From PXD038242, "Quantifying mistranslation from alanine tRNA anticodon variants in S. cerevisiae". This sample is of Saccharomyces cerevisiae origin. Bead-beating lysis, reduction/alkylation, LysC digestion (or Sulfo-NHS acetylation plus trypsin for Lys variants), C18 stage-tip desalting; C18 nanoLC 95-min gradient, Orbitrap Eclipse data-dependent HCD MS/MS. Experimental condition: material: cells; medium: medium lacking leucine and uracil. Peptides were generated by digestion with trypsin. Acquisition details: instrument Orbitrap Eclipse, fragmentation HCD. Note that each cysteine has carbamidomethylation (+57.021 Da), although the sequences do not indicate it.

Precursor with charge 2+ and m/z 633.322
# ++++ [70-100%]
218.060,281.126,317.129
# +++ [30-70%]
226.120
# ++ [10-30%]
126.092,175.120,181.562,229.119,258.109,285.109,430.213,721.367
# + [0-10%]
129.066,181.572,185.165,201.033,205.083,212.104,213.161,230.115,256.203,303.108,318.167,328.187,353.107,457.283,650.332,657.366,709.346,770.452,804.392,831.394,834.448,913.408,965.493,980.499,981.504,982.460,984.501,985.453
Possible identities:
1) AGTAMLAM[+15.9949]SAK[+42.0106]R | highly likely
Elemental formula: C51H92N16O17S2
Calculated mass: 1264.6268 Da
Neutral mass: 1264.629 Da
Marked peaks: 126.092 is imm. K(ac)-17 | 129.066 is b2 | 175.120 is y1 | 212.104 is b3-18 | 230.115 is b3 | 650.332 is y5 | 657.366 is y6-64 | 721.367 is y6 | 770.452 is y7-64 | 834.448 is y7 | 965.493 is y8